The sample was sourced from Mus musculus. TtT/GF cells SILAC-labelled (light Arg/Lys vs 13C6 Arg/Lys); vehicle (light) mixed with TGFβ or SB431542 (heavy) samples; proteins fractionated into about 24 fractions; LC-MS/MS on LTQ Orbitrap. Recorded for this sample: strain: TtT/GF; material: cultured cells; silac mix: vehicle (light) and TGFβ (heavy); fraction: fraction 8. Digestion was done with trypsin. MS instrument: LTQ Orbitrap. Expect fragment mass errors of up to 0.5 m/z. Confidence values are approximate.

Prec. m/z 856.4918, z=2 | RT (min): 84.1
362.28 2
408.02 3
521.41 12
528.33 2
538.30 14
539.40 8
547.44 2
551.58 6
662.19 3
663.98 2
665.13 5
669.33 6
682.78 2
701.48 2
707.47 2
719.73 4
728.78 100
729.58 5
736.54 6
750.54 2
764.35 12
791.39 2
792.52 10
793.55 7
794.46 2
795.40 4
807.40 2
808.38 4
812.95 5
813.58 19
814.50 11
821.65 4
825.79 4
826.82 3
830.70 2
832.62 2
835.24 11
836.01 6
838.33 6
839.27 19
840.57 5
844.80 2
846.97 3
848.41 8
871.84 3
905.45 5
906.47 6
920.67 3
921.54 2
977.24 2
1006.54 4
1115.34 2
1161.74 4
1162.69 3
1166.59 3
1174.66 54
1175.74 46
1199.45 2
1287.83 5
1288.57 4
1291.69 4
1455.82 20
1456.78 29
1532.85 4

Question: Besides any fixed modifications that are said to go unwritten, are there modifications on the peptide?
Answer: Yes, the following: a heavy SILAC label on R17.

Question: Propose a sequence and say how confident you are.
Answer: NAAPALPATLGALEQLR[+6.0201] (prob. 99%)

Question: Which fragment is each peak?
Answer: [(521.41, "b6-NH3"), (538.30, "b6"), (728.78, "y14^2+"), (764.35, "y15^2+"), (792.52, "y7"), (807.40, "b9"), (848.41, "precursor-NH3^2+"), (920.67, "b10"), (1006.54, "y9"), (1161.74, "b13"), (1162.69, "b13 M+1"), (1174.66, "y11"), (1175.74, "y11 M+1"), (1287.83, "y12"), (1455.82, "y14")]

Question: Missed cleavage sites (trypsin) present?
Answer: Missed sites: 0.

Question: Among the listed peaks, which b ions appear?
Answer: b6, b9, b10 and b13.

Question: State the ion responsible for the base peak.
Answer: mz=728.78; ion=y14^2+; description=the last 14 residues (PALPATLGALEQLR), charge 2+